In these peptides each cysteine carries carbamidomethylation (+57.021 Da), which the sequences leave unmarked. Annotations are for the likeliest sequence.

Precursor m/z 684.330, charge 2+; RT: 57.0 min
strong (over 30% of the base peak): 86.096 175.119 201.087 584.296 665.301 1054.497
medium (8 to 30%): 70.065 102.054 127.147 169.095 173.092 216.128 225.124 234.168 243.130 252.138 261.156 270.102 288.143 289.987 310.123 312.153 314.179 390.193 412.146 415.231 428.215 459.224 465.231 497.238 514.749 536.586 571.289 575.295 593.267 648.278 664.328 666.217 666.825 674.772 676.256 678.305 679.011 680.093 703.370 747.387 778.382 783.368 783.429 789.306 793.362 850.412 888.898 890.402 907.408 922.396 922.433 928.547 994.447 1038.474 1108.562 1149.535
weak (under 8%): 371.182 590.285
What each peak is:
- y1, 175.119
- y6, 665.301
- y7, 778.382
- y9, 1054.497
- y10²⁺, 584.296
- b2, 201.087
- b5, 590.285
- b6, 703.370
- y6-NH3, 648.278
- y8-NH3, 890.402
- y10-H2O²⁺, 575.295
- a2, 173.092
- imm(L/I), 86.096
- imm(E), 102.054
Ranked matches:
1) AEIFELSNGTMR (90%)
Chemical formula: C58H94N16O20S
Theoretical neutral mass: 1366.6551 Da
Cleavages seen: 5 of 11
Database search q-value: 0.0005
Protein: Aldose 1-epimerase (L484_025155, W9RAX4)
Protein positions: 8-19

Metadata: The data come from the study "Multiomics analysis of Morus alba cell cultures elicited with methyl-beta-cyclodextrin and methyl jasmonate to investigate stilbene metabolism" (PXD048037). Material from Morus alba was analysed. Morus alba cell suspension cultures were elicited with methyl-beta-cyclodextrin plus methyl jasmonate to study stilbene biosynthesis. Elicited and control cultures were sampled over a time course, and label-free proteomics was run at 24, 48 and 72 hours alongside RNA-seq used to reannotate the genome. Conditions of this sample: material: suspension culture cells; extract: total protein, phenol extraction, tryptic digest; treatment: control (unelicited); time: 72 h. Peptides were generated by digestion with trypsin. The instrument in this experiment was 6550 iFunnel Q-TOF LC/MS; ions were fragmented by CID.